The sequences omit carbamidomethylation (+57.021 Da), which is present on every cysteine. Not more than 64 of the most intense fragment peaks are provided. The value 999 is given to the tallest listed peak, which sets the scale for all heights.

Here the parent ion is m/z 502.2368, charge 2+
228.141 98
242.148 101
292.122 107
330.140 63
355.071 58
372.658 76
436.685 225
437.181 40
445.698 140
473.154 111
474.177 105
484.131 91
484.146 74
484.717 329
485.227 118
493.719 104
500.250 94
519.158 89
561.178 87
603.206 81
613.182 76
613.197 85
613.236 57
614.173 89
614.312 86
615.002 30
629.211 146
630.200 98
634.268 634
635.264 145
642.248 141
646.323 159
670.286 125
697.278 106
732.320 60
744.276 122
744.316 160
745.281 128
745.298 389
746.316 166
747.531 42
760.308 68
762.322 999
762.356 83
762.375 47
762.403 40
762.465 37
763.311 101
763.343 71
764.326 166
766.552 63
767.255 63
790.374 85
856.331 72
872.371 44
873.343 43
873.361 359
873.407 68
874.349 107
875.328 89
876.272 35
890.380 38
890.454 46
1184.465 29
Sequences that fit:
1) LQQY[Phospho]FPK (prob. 99%)
PTMs: phosphorylation on Y4 | Formula: C45H67N10O14P | Mass error: +1.5 ppm | Bond coverage: 5 of 6 | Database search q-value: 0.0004 | Protein match: Ubiquitin carboxyl-terminal hydrolase 48 (USP48, Q86UV5)
Peak assignments:
228.141 98 ?
242.148 101 b2
292.122 107 ?
330.140 63 ?
355.071 58 ?
372.658 76 ?
436.685 225 ?
437.181 40 y6-NH3²⁺
445.698 140 y6²⁺
473.154 111 ?
474.177 105 ?
484.131 91 ?
484.146 74 ?
484.717 329 ?
485.227 118 ?
493.719 104 precursor-NH3²⁺
500.250 94 ?
519.158 89 ?
561.178 87 ?
603.206 81 ?
613.182 76 ?
613.197 85 ?
613.236 57 b4
614.173 89 ?
614.312 86 ?
615.002 30 ?
629.211 146 ?
630.200 98 ?
634.268 634 y4
635.264 145 ?
642.248 141 ?
646.323 159 ?
670.286 125 ?
697.278 106 ?
732.320 60 ?
744.276 122 ?
744.316 160 ?
745.281 128 ?
745.298 389 y5-NH3
746.316 166 ?
747.531 42 ?
760.308 68 b5
762.322 999 y5
762.356 83 ?
762.375 47 ?
762.403 40 ?
762.465 37 ?
763.311 101 ?
763.343 71 ?
764.326 166 ?
766.552 63 ?
767.255 63 ?
790.374 85 ?
856.331 72 ?
872.371 44 ?
873.343 43 ?
873.361 359 y6-NH3
873.407 68 ?
874.349 107 ?
875.328 89 ?
876.272 35 ?
890.380 38 y6
890.454 46 ?
1184.465 29 ?

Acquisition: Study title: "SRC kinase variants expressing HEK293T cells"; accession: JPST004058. The sample analysed here came from Homo sapiens. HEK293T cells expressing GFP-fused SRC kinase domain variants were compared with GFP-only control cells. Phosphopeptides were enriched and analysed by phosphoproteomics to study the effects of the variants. Conditions of this sample: strain: HEK293T; material: cell lysate; extract: TiO2 phosphopeptide enrichment. Proteolytic enzyme: trypsin.